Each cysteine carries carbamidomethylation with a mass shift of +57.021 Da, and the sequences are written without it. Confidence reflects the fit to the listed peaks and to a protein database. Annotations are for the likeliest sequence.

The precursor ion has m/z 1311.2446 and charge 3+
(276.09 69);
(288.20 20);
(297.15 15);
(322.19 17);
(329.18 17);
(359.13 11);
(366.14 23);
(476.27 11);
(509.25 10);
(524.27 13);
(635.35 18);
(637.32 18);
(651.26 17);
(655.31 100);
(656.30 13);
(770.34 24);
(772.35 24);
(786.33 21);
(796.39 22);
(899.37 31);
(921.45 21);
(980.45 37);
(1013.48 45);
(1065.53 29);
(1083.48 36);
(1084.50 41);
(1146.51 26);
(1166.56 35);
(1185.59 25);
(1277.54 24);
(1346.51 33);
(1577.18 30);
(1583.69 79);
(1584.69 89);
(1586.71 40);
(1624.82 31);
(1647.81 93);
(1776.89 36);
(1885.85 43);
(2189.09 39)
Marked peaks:
322.19,y2 +FR
524.27,y4 +AM
655.31,y5 +M
899.37,y7 +ED
1583.69,y14
329.18,int. ISQ
1584.69,y14 13C
Suggested sequence: M(+15.99)GAISQTNCNFAGSHVGVSIGEDGPSQMALEDMAMFR, probability 35%; MGAISQTNCNFAGSHVGVSIGEDGPSQM(+15.99)ALEDMAMFR, probability 20%
Localization is not certain.
Precursor neutral mass: 3930.712 Da

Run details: Sample origin: Schistosoma mansoni. The sample: material: male head; time: adult, 45 days after mouse infection; sex: male. Protease: trypsin.